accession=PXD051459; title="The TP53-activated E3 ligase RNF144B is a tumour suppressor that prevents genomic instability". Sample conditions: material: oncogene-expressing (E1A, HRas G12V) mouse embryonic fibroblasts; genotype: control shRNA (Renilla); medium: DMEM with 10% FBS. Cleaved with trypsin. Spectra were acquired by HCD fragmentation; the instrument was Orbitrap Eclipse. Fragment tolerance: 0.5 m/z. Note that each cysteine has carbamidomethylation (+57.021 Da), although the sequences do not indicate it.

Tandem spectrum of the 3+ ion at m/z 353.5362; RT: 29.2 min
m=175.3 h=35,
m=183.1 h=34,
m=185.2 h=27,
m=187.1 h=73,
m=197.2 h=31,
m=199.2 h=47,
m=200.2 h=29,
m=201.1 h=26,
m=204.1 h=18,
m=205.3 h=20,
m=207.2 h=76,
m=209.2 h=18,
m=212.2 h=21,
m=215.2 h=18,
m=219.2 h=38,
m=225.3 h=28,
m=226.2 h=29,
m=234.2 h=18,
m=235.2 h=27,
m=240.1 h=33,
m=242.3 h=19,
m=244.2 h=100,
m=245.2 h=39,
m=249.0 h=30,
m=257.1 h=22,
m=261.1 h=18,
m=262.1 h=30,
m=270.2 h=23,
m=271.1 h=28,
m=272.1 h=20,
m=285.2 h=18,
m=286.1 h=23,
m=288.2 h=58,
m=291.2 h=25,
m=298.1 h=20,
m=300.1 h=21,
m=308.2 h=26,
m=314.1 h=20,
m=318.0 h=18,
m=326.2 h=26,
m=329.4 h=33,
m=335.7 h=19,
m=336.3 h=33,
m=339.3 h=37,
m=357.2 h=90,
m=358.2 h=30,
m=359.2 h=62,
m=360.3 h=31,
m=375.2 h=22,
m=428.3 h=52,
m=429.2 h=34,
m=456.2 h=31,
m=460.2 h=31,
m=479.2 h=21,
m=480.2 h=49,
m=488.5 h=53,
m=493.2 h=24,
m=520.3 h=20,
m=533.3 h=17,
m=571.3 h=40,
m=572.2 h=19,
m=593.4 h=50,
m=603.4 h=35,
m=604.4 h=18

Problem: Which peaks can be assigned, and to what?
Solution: 175.3: y1 +R; 288.2: y2 +L; 359.2: y3 +A; 488.5: y4 +E; 603.4: y5 +D; 357.2: b3 +RIS; 456.2: b4 +V; 571.3: b5 +D; 286.1: b5^2; 242.3: a2; 270.2: b2 or y2-H2O; 358.2: b3 13C; 572.2: b5 13C; 604.4: y5 13C

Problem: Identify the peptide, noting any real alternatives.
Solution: RISVDEALR
Reliability: 99%

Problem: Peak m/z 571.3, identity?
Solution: At m/z 571.3: b5, corresponding to the first 5 residues (RISVD), charge 1+.